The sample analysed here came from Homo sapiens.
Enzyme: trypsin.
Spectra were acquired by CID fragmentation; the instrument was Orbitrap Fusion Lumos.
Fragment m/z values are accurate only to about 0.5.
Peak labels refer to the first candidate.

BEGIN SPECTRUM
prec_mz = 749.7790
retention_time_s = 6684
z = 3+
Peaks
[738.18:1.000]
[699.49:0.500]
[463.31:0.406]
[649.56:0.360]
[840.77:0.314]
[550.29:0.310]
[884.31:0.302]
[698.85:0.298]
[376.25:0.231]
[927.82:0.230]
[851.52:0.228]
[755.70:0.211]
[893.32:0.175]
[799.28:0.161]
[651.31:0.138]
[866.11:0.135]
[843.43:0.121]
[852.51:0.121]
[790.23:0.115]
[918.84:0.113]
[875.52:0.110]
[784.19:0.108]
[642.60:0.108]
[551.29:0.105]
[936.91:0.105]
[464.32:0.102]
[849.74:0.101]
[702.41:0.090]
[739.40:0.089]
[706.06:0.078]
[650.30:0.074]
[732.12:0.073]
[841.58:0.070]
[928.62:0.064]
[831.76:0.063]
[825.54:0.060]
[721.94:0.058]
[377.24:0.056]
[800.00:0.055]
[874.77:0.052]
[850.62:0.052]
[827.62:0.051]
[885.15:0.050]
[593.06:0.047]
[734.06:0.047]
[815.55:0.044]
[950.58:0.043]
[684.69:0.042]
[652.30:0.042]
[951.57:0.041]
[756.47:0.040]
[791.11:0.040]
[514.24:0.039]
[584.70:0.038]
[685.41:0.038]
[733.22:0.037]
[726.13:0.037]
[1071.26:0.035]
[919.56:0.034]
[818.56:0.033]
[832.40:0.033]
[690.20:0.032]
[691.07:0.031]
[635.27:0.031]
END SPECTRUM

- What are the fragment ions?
  y1 +K(tmt) 376.25
y2 +S 463.31
y3 +S 550.29
y4 +T 651.31
y6 +IS 851.52
y7 +V 950.58
b9²⁺ 649.56
b10²⁺ +V 698.85
b11²⁺ +I 755.70
b12²⁺ +S 799.28
b13²⁺ +T 849.74
b14²⁺ +S 893.32
b15²⁺ +S 936.91
y1 iso1 377.24
y2 iso1 464.32
y3 iso1 551.29
y4 iso1 652.30
y6 iso1 852.51

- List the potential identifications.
  IIVDELK(tmt)QEVISTSSK(tmt), 98%